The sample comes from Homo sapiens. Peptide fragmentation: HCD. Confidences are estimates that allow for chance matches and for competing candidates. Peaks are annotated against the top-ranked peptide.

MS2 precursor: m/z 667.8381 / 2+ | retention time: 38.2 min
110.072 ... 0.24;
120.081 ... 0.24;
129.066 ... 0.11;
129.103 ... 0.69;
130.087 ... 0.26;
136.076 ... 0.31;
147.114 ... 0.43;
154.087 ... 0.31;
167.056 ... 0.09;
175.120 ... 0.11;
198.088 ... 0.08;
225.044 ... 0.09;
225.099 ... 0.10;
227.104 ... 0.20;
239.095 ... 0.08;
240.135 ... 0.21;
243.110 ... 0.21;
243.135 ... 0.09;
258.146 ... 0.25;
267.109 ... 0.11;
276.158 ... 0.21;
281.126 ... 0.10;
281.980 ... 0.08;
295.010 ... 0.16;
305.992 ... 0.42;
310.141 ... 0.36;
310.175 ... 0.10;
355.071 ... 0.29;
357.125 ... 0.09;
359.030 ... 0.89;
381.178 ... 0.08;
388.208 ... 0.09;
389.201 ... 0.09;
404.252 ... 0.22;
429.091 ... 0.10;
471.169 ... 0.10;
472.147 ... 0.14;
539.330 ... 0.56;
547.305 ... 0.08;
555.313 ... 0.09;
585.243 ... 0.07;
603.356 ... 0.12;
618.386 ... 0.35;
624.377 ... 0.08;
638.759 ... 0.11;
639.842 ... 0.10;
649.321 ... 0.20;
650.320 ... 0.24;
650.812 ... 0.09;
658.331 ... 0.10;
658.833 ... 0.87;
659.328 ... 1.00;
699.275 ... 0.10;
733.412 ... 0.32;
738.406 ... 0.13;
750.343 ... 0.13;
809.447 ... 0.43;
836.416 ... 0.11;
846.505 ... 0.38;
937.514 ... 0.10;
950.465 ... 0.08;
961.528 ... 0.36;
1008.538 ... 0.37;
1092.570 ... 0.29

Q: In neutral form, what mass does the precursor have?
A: In daltons, 1333.662, from (m/z − 1.00728) × 2.

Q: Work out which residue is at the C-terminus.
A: K, lysine.

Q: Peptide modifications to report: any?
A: None to report.

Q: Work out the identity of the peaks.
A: 147.114 y1 +K, 276.158 y2 +E, 404.252 y3 +K, 618.386 y5 +TI, 733.412 y6 +D, 846.505 y7 +L, 961.528 y8 +D, 1092.570 y9 +M, 243.110 b2 +QN, 129.103 y1-18, 130.087 y1-17, 258.146 y2-18, 225.099 b2-18, 357.125 b3-17, 471.169 b4-18, 472.147 b4-17, 585.243 b5-17, 699.275 b6-18, 658.833 parent-18^2+, 659.328 parent-17^2+

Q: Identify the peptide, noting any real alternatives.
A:
* QNMDLDTIKEK - 99%

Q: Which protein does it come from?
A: Complexin-4 (CPLX4, Q7Z7G2), residues 131 to 141.

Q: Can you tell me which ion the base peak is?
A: m/z 659.328 represents parent-17^2+, namely the whole peptide after loss of ammonia.

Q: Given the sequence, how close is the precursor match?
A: Calculation gives m/z 667.8347, hence an error of +5.2 ppm.

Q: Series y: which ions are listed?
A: y1, y2, y3, y5, y6, y7, y8 and y9.